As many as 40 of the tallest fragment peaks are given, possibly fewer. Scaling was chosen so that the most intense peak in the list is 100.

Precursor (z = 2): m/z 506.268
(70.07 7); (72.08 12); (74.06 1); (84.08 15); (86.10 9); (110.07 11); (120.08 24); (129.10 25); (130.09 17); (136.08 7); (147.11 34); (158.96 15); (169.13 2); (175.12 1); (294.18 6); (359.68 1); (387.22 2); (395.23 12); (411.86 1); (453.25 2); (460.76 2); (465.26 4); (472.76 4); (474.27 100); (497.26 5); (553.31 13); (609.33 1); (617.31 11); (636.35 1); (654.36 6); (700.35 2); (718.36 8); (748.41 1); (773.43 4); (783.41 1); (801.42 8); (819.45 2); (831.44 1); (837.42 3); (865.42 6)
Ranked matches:
* VM[Oxidation]RVDTFK (0.98)
Chemical formula: C44H74N12O13S | Monoisotopic mass: 1010.5219 Da | Matched intensity: 76% | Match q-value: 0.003
Interpreted peaks:
147.11: y1+
294.18: y2+
395.23: y3+
609.33: y5+
617.31: b5+
718.36: b6+
359.68: b6++
865.42: b7+
129.10: y1-H2O+
130.09: y1-NH3+
748.41: y6-NH3+
553.31: b5-CH4SO+
654.36: b6-CH4SO+
700.35: b6-H2O+
801.42: b7-CH4SO+
474.27: precursor-CH4SO++
497.26: precursor-H2O++
72.08: imm. V
74.06: imm. T
120.08: imm. F

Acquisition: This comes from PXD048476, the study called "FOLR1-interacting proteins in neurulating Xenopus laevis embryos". Sample origin: Xenopus laevis. The enzyme used for digestion was trypsin. Instrument = Q Exactive.